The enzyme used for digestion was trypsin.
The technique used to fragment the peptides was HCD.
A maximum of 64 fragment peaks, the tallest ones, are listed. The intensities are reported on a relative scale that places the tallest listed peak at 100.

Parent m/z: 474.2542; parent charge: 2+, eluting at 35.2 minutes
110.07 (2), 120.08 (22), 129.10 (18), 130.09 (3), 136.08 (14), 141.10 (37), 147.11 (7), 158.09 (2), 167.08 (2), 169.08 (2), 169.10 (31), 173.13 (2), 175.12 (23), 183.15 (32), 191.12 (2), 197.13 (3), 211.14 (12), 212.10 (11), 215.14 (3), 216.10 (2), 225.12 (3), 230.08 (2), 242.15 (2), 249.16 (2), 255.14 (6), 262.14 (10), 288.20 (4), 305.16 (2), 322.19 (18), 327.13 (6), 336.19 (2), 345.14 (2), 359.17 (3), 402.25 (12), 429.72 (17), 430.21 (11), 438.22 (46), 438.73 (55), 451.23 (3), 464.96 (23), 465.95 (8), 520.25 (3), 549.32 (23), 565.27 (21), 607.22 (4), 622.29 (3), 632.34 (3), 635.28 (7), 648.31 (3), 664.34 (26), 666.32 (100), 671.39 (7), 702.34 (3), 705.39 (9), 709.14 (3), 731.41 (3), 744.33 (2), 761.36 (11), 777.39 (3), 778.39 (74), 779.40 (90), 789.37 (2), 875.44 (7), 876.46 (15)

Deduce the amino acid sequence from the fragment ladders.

The precursor has m/z 474.2542 and charge 2+, which gives a neutral mass of 946.494 Da.

Start at 19.018 (water plus a proton) and follow the y series from the C-terminus:
y1 175.12: +156.10 = R
y2 322.19: +147.07 = F
y3 451.23: +129.04 = E
y4 565.27: +114.04 = N
y5 666.32: +101.05 = T
y6 779.40: +113.08 = L/I
y7 876.46: +97.06 = P
Subtract the last y ion from the whole peptide (MH+): 71.04 = A

Result: APITNEFR, 946.487 Da (calculated). Caveat: nothing in these steps tells L from I.

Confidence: 0.99
Peak assignments:
ion	m/z
y5	666.32
y6	779.40
y7 2+	438.73
a2	141.10
internal-PI-CO	183.15
b2	169.10
y1	175.12
immonium F	120.08
y4	565.27
y2	322.19
y7	876.46
internal-PI	211.14
y7-NH3 2+	430.21
internal-TNE-H2O	327.13
internal-IT	215.14
internal-IT-H2O	197.13
y3	451.23
y5-H2O	648.31
internal-PITNEF	702.34
internal-TN	216.10
y1-NH3	158.09
y2-NH3	305.16
internal-TNE	345.14